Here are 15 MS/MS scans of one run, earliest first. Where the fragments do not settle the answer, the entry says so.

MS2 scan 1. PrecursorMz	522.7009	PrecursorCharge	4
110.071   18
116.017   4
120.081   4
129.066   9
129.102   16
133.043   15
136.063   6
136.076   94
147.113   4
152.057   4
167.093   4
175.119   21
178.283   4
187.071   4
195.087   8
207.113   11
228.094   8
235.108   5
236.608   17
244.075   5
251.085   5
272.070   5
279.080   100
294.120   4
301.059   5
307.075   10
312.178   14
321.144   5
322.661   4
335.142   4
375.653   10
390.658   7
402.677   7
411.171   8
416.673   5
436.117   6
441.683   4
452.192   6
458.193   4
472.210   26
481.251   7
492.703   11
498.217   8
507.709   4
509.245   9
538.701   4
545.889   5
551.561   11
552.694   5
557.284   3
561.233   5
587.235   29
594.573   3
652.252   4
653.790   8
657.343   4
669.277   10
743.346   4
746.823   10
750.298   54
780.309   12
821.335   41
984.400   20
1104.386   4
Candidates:
#1 C[+39.9949]YEC[+57.0215]GEKGHYAYDC[+57.0215]HR: leaning
Precursor neutral mass: 2086.774 Da
Annotation:
imm. H	110.071
a1	116.017
imm. C(cam)	133.043
imm. Y	136.076
internal GH-28	167.093
y1	175.119
internal GE	187.071
internal GH	195.087
internal YA-28	207.113
y3-17(2+)	228.094
internal YA	235.108
y3(2+)	236.608
a2	279.080
y4(2+)	294.120
b2	307.075
y2	312.178
y5(2+)	375.653
y6(2+)	411.171
b3	436.117
y3	472.210
y7(2+)	492.703
y12(3+)	498.217
y13(3+)	551.561
b9(2+)	552.694
y8(2+)	561.233
y4	587.235
y14(3+)	594.573
y10(2+)	653.790
y12(2+)	746.823
y5	750.298
y6	821.335
y7	984.400
b9	1104.386

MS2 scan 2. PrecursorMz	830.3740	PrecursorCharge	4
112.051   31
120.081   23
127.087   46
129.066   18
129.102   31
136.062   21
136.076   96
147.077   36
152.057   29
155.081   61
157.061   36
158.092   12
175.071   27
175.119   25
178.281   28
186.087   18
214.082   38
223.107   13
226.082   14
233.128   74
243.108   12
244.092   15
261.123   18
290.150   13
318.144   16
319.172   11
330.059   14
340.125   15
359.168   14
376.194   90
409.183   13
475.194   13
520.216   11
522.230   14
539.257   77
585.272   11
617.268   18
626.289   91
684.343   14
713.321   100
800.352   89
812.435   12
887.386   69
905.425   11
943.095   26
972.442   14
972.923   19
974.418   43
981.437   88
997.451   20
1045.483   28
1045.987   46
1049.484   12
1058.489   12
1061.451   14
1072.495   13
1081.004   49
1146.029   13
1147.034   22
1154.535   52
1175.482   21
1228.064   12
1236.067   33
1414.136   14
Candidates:
#1 SSGPYGGGGQYFAKPR[+14.0157]NQGGYGGSSSSSSYGSGR: leaning
Precursor neutral mass: 3317.467 Da
Annotation:
imm. F	120.081
internal GP-28	127.087
imm. Y	136.076
a2	147.077
internal GP	155.081
b2-18	157.061
y1-17	158.092
b2	175.071
y1	175.119
internal GQ	186.087
b3-18	214.082
internal PY-28	233.128
internal NQ	243.108
internal PY	261.123
internal GPY	318.144
y3	319.172
y4-17	359.168
y4	376.194
y5-17	522.230
y5	539.257
y6	626.289
y7	713.321
y8	800.352
y9	887.386
y29(3+)	943.095
y20-17(2+)	972.923
y10	974.418
y20(2+)	981.437
y30(3+)	997.451
y21(2+)	1045.483
y21(2+) iso1	1045.987
y11	1061.451
b21(2+)	1072.495
y22(2+)	1081.004
y23-17(2+)	1146.029
y23(2+)	1154.535
y13	1175.482
y24(2+)	1236.067
y29(2+)	1414.136

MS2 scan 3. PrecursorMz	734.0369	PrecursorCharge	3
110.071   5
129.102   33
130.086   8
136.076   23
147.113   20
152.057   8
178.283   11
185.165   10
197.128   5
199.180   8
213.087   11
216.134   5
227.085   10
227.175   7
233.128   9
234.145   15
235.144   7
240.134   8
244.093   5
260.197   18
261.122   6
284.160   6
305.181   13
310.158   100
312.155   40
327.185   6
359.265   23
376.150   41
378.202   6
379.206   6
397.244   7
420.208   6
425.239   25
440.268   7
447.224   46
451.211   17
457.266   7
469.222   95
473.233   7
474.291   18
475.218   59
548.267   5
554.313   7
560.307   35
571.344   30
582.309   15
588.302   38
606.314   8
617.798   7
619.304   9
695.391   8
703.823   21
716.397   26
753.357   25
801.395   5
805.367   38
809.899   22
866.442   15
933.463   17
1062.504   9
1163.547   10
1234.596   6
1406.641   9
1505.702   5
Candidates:
#1 GGK[+226.0776]IIVGDATEKGEAQDASK: fairly confident
Modifications: biotinylation on K3; Protein match: Splicing factor 45 (Rbm17, Q8JZX4); Precursor neutral mass: 2199.089 Da
Annotation:
y1-18	129.102
y1-17	130.086
y1	147.113
internal II-28	199.180
y2-18	216.134
internal II	227.175
y2	234.145
internal QD	244.093
y3	305.181
y6(2+)	310.158
y4	420.208
b3-18	451.211
b3	469.222
y5	548.267
a4	554.313
b4	582.309
y12(2+)	617.798
y6	619.304
b5	695.391
y14(2+)	703.823
y15(2+)	753.357
y8	805.367
y16(2+)	809.899
y17(2+)	866.442
y9	933.463
y10	1062.504
y11	1163.547
y12	1234.596
y14	1406.641
y15	1505.702

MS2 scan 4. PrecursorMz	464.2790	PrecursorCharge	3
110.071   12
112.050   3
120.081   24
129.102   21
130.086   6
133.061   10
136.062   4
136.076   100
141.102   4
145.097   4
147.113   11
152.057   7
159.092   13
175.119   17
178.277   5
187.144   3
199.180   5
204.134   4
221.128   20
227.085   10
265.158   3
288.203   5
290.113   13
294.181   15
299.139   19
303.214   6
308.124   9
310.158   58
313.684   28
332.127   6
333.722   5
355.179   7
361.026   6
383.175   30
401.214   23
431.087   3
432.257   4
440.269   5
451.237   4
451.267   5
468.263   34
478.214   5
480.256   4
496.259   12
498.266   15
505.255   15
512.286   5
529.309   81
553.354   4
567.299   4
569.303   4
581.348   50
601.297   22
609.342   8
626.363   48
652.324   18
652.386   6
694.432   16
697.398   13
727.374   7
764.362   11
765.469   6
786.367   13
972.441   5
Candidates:
#1 IK[+226.0776]IIAPPERK: leaning
Precursor neutral mass: 1389.815 Da
Annotation:
y1-18	129.102
y1-17	130.086
y1	147.113
y4(2+)	265.158
y2	303.214
y5(2+)	313.684
y3	432.257
a2	440.269
b2-17	451.237
b2	468.263
internal PPER	480.256
y4-17	512.286
y4	529.309
a3	553.354
b3	581.348
y5	626.363
internal K[+226.0776]IIA	652.386
b4	694.432
y6	697.398
b5	765.469

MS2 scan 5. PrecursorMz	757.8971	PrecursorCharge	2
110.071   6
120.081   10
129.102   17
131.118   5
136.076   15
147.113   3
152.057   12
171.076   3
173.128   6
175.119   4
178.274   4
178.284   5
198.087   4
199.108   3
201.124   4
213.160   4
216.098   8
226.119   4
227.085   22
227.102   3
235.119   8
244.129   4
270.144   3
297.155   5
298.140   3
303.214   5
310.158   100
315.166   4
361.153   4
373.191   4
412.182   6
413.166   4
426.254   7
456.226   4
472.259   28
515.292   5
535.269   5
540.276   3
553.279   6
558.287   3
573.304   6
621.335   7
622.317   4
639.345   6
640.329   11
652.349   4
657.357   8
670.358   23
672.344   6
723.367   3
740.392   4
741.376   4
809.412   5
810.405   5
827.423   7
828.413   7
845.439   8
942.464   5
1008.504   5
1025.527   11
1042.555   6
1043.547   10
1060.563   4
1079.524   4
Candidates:
#1 QSVDKVTSPTK[+226.0776]V: fairly confident
Modifications: biotinylation on K11; Protein match: Caldesmon 1 (Cald1, E9QA15); Precursor neutral mass: 1513.780 Da
Annotation:
b2-18	198.087
b2	216.098
b3-18	297.155
b3-17	298.140
b3	315.166
b4-18	412.182
b4-17	413.166
y2	472.259
internal PTK[+226.0776]-18	535.269
b5-18	540.276
internal PTK[+226.0776]	553.279
b5	558.287
y3	573.304
b6-18	639.345
b6-17	640.329
y4-18	652.349
b6	657.357
y4	670.358
b7-18	740.392
b7-17	741.376
b8-18	827.423
b8-17	828.413
b8	845.439
b10-18	1025.527

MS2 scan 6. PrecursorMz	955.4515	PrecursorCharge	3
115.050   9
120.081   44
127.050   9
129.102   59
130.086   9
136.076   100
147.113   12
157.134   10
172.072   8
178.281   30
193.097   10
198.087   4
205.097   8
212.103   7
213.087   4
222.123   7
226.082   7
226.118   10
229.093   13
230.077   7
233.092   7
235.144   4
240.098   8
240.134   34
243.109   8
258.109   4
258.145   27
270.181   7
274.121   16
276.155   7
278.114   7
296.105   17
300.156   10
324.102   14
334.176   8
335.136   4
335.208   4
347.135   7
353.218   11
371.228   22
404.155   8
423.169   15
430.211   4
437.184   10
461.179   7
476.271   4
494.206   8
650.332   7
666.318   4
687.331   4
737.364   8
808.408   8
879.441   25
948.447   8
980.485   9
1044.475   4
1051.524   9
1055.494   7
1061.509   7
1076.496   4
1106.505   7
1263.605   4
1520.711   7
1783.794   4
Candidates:
#1 NPGNQAAYEHFETMKNQWIDNVEK with an M+1 precursor: doubtful
#2 NGGGGAGELDKKEQEAK[+226.0776]PSPEPAAGSR with an M+1 precursor: doubtful
#3 NGGGGAGELDKK[+226.0776]EQEAKPSPEPAAGSR with an M+1 precursor: doubtful
#4 N[+0.9840]GGGGAGELDKKEQEAK[+226.0776]PSPEPAAGSR: doubtful
Precursor neutral mass: 2863.333 Da (M+1 peak)
Annotation (first sequence):
imm. F	120.081
y1-18	129.102
y1-17	130.086
imm. Y	136.076
y1	147.113
b2	212.103
y2-18	258.145
y2	276.155
b5-17	494.206

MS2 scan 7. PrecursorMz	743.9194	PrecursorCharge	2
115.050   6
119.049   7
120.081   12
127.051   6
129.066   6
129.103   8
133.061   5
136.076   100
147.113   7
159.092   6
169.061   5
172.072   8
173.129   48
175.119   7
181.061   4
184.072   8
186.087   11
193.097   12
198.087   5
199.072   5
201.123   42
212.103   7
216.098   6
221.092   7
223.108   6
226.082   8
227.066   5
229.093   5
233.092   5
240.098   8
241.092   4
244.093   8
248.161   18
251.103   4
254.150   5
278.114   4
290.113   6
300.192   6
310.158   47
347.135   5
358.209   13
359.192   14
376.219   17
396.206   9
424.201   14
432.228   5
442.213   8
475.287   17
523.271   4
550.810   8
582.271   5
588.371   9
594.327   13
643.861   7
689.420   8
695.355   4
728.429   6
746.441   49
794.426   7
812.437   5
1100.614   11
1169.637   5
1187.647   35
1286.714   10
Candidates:
#1 SLVSK[+226.0776]GTLVQTK: fairly confident
Modifications: biotinylation on K5; Precursor neutral mass: 1485.824 Da
Annotation:
y1-18	129.103
y1	147.113
a2	173.129
b2	201.123
y2	248.161
b3	300.192
y3-18	358.209
y3-17	359.192
y3	376.219
internal SK[+226.0776]-18	424.201
internal SK[+226.0776]	442.213
y4	475.287
y8(2+)	550.810
y5	588.371
y9(2+)	594.327
y10(2+)	643.861
y6	689.420
y7-18	728.429
y7	746.441
y8	1100.614
y9-18	1169.637
y9	1187.647
y10	1286.714

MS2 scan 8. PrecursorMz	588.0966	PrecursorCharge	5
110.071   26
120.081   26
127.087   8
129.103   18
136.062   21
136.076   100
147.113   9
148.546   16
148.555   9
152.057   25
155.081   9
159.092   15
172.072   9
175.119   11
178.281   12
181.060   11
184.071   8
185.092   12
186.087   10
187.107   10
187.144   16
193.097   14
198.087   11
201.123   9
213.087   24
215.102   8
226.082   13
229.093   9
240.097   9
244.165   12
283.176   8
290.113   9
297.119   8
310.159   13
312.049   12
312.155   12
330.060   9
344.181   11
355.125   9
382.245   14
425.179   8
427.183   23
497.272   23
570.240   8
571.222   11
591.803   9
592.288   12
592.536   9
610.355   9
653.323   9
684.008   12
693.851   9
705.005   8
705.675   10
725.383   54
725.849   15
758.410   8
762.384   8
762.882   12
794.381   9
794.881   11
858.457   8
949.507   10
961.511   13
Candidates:
#1 GPKVDIDVPDVDVHGPDWHLK[+226.0776]M[+15.9949]PK: fairly confident
Modifications: biotinylation on K21 and oxidation on M22; Protein match: AHNAK nucleoprotein (Ahnak, E9Q616); Precursor neutral mass: 2935.447 Da
Annotation:
imm. H	110.071
a2	127.087
y1-18	129.103
y1	147.113
b2	155.081
imm. W	159.092
y2	244.165
b3	283.176
internal DVP	312.155
b4	382.245
internal DVPD	427.183
b5	497.272
b6	610.355
y10-64(2+)	693.851
y16(3+)	705.005
b7	725.383
y10(2+)	725.849
y11-64(2+)	762.384
y11-64(2+) iso1	762.882
y11(2+)	794.381
y11(2+) iso1	794.881
y5	858.457

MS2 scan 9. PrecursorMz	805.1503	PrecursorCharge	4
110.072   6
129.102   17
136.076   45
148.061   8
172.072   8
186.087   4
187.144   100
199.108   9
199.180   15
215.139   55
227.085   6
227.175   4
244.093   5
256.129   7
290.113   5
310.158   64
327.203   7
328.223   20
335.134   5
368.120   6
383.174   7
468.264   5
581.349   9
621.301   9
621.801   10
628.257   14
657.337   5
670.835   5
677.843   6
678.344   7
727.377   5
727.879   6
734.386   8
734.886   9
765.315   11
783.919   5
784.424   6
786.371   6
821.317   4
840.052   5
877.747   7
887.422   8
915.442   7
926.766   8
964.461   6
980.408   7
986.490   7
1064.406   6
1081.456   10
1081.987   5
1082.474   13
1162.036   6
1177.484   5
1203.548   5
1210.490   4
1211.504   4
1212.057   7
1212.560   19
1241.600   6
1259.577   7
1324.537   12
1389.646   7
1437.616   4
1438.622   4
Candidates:
#1 TLLIK[+226.0776]TVETRDGQVINETSQHHDDLE: tentative
Precursor neutral mass: 3216.572 Da
Annotation:
imm. H	110.072
y1	148.061
a2	187.144
b2	215.139
internal VIN	327.203
b3	328.223
internal HDD	368.120
internal LIK[+226.0776]	581.349
y5	628.257
y6	765.315
y8	980.408
b24(3+)	986.490
y9	1081.456
y21-17(2+)	1203.548
y10	1210.490
y21(2+)	1212.057
y21(2+) iso1	1212.560
y11	1324.537
y12	1437.616
y12 iso1	1438.622

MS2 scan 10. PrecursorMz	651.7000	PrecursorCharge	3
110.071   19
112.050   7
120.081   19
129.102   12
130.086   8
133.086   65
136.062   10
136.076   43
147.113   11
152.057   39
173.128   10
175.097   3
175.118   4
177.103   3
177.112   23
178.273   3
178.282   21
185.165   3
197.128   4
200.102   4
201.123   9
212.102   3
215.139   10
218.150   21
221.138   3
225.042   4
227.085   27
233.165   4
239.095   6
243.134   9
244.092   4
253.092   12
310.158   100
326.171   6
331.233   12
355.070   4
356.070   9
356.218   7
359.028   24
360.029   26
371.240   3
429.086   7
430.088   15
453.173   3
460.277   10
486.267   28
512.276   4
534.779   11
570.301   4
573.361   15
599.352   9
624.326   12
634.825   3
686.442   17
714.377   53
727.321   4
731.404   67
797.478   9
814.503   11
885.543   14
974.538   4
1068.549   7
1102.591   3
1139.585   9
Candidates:
#1 RLTDLDK[+226.0776]AQLLEIAK: fairly confident
Modifications: biotinylation on K7; Protein match: Protein SON (Son, Q9QX47); Precursor neutral mass: 1952.078 Da
Annotation:
y1-18	129.102
y1-17	130.086
y1	147.113
y2-17	201.123
y2	218.150
y3	331.233
internal LLE	356.218
b3	371.240
y4	460.277
b4	486.267
b7(2+)	534.779
b8(2+)	570.301
y5	573.361
b5	599.352
y6	686.442
b6	714.377
y7-17	797.478
y7	814.503
y8	885.543
b7	1068.549
b8	1139.585

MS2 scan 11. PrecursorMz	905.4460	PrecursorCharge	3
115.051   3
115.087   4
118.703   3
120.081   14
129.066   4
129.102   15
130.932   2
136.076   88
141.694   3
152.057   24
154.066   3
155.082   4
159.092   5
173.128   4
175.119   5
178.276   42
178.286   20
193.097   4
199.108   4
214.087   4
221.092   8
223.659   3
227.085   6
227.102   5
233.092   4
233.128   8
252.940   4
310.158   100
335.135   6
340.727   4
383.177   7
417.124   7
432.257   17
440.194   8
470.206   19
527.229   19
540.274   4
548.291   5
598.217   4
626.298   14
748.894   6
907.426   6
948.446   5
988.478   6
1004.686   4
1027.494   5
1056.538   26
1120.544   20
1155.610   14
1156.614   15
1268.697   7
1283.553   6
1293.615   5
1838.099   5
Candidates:
#1 DK[+226.0776]GVLQDGEDVLVNVNM[+15.9949]VDKER: tentative
Precursor neutral mass: 2713.316 Da
Annotation:
y1	175.119
y3	432.257
b2	470.206
b3	527.229
b4	626.298
y7	907.426
y17(2+)	988.478
y9-64	1056.538
y9	1120.544
y10-64	1155.610
y10-64 iso1	1156.614
y11-64	1268.697
b10	1283.553

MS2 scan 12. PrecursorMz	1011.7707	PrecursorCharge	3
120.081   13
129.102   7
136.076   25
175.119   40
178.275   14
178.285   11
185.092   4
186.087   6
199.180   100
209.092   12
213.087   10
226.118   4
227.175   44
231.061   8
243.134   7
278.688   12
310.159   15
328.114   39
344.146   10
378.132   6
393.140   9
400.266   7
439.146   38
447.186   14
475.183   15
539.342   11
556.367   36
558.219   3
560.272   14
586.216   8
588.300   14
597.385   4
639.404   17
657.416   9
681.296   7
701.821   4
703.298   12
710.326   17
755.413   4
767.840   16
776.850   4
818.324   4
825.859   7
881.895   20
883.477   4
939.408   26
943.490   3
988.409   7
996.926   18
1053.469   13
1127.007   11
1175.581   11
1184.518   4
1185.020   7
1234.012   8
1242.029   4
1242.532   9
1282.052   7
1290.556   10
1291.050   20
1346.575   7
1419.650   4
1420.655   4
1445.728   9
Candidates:
#1 IIEPDDFLDDLDDEDYEEDT[+79.9663]PKRR: leaning
Precursor neutral mass: 3032.290 Da
Annotation:
imm. F	120.081
imm. Y	136.076
y1	175.119
internal PD-28	185.092
a2	199.180
internal PD	213.087
b2	227.175
internal DD	231.061
internal IE	243.134
y4(2+)	278.688
internal PDD	328.114
internal LDD	344.146
internal DDF	378.132
internal PDDF	475.183
y4-17	539.342
y4	556.367
y9-98(2+)	588.300
y5-98	639.404
internal PDDFLD	703.298
y11-98(2+)	710.326
y12-98(2+)	767.840
y14-98(2+)	881.895
y7-98	883.477
y15-98(2+)	939.408
b8	943.490
y15(2+)	988.409
y16-98(2+)	996.926
y17-98(2+)	1053.469
y18-98(2+)	1127.007
y9-98	1175.581
y19-98(2+)	1184.518
y19-98(2+) iso1	1185.020
y20-98(2+)	1242.029
y20-98(2+) iso1	1242.532
y21-98(2+)	1290.556
y21-98(2+) iso1	1291.050
y11-98	1419.650
y11-98 iso1	1420.655

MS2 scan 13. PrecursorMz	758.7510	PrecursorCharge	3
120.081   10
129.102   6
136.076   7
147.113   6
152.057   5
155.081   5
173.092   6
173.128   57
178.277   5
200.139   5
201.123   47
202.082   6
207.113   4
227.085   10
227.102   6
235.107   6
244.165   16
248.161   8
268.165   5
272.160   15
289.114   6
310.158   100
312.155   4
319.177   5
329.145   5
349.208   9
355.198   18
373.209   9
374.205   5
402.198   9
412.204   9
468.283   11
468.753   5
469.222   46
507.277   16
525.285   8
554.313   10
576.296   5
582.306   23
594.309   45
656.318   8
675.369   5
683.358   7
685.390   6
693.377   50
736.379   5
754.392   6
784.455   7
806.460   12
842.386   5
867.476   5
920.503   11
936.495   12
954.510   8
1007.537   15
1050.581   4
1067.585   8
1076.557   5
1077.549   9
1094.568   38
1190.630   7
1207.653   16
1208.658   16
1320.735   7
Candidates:
#1 SLATLGGK[+226.0776]IISSNIVSGTTTK: fairly confident
Modifications: biotinylation on K8; Protein match: BRCA2-interacting transcriptional repressor EMSY (Emsy, Q8BMB0); Precursor neutral mass: 2273.231 Da
Annotation:
y1-18	129.102
y1	147.113
internal AT-18	155.081
internal AT	173.092
a2	173.128
b2	201.123
internal SN	202.082
a3	244.165
y2	248.161
b3	272.160
internal SSN	289.114
y3	349.208
b4-18	355.198
b4	373.209
internal ISSN	402.198
internal GK[+226.0776]	412.204
b5-18	468.283
b8-18(2+)	468.753
internal GGK[+226.0776]	469.222
y5	507.277
internal GK[+226.0776]I	525.285
y6-18	576.296
internal LGGK[+226.0776]	582.306
y6	594.309
y7-18	675.369
y7	693.377
y8	806.460
y9	920.503
b8-18	936.495
b8	954.510
y10	1007.537
b9	1067.585
y11-18	1076.557
y11-17	1077.549
y11	1094.568
y12-17	1190.630
y12	1207.653
y12 iso1	1208.658
y13	1320.735

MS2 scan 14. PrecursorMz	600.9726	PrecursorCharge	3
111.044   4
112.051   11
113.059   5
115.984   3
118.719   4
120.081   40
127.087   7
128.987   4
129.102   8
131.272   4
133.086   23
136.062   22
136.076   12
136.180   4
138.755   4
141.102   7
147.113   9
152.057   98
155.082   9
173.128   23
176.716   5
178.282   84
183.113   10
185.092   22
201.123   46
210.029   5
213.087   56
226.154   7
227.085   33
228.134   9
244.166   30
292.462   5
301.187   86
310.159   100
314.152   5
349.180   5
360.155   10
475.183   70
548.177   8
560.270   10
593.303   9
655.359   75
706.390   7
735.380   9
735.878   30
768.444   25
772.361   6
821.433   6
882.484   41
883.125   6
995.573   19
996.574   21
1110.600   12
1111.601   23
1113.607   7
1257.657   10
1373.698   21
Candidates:
#1 ISMPDFDLNLK[+226.0776]GPK: fairly confident
Modifications: biotinylation on K11; Protein match: AHNAK nucleoprotein (Ahnak, E9Q616); Precursor neutral mass: 1799.896 Da
Annotation:
imm. F	120.081
y1-18	129.102
y1	147.113
a2	173.128
b2-18	183.113
b2	201.123
y2-18	226.154
y2	244.166
y3	301.187
b3-18	314.152
internal PDF	360.155
internal PDFD	475.183
y4	655.359
y11(2+)	735.380
y5	768.444
y6	882.484
y7	995.573
y7 iso1	996.574
y8	1110.600
y9	1257.657

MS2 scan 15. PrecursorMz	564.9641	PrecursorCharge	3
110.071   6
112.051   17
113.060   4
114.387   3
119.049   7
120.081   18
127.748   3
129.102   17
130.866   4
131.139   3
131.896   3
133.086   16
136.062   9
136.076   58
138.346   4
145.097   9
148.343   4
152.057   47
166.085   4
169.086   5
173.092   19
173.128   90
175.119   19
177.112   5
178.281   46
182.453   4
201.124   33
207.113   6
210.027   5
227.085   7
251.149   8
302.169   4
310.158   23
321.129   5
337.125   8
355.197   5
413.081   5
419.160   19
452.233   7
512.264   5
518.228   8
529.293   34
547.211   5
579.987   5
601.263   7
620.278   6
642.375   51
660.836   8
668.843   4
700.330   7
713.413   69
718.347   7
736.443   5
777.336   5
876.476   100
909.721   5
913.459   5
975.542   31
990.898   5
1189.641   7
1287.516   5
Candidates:
#1 TVTAMDVVYALK[+226.0776]R: fairly confident
Modifications: biotinylation on K12; Precursor neutral mass: 1691.870 Da
Annotation:
imm. Y	136.076
internal TA-28	145.097
internal TA	173.092
a2	173.128
y1	175.119
b2	201.124
b3	302.169
b4-18	355.197
internal TAMD	419.160
y2-17	512.264
y2	529.293
b6-18	601.263
y3	642.375
b7-18	700.330
y4	713.413
b7	718.347
y5	876.476
y6	975.542
y8	1189.641

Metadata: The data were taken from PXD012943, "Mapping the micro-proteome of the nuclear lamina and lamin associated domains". The sample is from Mus musculus. Enzymatic digestion was performed using trypsin. Recorded with HCD fragmentation (instrument: LTQ Orbitrap).